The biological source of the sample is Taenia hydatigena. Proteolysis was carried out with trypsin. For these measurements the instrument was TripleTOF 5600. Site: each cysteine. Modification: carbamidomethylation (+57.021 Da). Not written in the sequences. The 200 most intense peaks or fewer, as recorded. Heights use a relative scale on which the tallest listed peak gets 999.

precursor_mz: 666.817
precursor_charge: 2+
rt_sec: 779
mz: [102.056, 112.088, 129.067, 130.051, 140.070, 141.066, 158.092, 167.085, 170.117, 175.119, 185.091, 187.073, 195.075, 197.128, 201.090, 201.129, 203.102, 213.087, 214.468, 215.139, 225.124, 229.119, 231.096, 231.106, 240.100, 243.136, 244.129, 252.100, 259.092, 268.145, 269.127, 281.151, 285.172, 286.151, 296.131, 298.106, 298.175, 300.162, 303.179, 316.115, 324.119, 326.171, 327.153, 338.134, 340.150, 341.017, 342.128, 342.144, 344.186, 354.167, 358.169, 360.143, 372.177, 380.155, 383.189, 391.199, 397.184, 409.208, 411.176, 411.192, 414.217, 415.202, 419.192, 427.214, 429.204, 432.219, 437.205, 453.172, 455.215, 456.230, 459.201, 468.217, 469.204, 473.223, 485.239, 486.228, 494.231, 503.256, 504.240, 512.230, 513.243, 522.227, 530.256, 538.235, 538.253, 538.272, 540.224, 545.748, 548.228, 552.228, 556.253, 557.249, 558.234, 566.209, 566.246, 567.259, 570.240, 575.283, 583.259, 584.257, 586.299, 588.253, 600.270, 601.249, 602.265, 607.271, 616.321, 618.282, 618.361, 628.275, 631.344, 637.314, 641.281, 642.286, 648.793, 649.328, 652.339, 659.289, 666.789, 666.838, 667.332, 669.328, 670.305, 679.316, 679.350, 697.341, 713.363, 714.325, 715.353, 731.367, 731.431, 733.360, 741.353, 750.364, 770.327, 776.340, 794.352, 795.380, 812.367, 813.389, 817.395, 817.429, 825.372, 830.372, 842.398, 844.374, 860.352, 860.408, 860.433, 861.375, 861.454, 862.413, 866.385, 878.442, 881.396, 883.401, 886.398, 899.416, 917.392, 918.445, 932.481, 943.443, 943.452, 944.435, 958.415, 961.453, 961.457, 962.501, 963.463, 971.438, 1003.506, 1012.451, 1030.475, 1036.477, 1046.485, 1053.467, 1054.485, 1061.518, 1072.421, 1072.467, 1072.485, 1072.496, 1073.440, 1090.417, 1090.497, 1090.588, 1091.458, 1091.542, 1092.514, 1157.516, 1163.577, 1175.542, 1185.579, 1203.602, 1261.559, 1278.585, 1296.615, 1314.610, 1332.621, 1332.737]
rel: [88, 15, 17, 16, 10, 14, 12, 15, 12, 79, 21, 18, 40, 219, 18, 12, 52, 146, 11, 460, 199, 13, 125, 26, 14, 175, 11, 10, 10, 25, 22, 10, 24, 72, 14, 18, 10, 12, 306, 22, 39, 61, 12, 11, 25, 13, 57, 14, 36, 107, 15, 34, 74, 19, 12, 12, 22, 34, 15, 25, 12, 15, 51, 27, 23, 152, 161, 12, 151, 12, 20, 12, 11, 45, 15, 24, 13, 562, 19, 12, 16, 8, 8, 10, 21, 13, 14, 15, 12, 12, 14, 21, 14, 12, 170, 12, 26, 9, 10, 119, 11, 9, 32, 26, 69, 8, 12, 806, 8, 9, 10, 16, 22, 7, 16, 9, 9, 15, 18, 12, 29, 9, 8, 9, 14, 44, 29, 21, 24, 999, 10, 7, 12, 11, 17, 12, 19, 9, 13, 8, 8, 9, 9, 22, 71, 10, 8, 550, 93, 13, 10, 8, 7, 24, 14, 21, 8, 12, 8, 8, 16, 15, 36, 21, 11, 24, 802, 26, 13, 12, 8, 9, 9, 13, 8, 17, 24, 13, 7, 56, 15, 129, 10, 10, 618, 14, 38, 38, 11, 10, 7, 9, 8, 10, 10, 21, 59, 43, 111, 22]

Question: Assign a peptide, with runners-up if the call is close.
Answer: ELETELDAEQR [confident]

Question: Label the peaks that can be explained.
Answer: 175.119 y1, 303.179 y2, 432.219 y3, 503.256 y4, 618.282 y5, 731.367 y6, 860.408 y7, 961.457 y8, 1090.497 y9, 545.748 y9++, 243.136 b2, 372.177 b3, 473.223 b4, 602.265 b5, 715.353 b6, 830.372 b7, 158.092 y1-NH3, 286.151 y2-NH3, 486.228 y4-NH3, 600.270 y5-H2O, 713.363 y6-H2O, 842.398 y7-H2O, 943.452 y8-H2O, 944.435 y8-NH3, 1072.496 y9-H2O, 1185.579 y10-H2O, 225.124 b2-H2O, 354.167 b3-H2O, 455.215 b4-H2O, 584.257 b5-H2O, 697.341 b6-H2O, 812.367 b7-H2O, 883.401 b8-H2O, 1012.451 b9-H2O, 102.056 a1, 215.139 a2, 1332.621 p, 187.073 int(DA), 203.102 int(ET-CO), 213.087 int(ET-H2O), 229.119 int(LD), 231.096 int(ET), 316.115 int(DAE), 112.088 imm. R-NH3

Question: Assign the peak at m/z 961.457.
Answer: The peak at m/z 961.457 is assigned to y8, which represents the last 8 residues (TELDAEQR), charge 1+.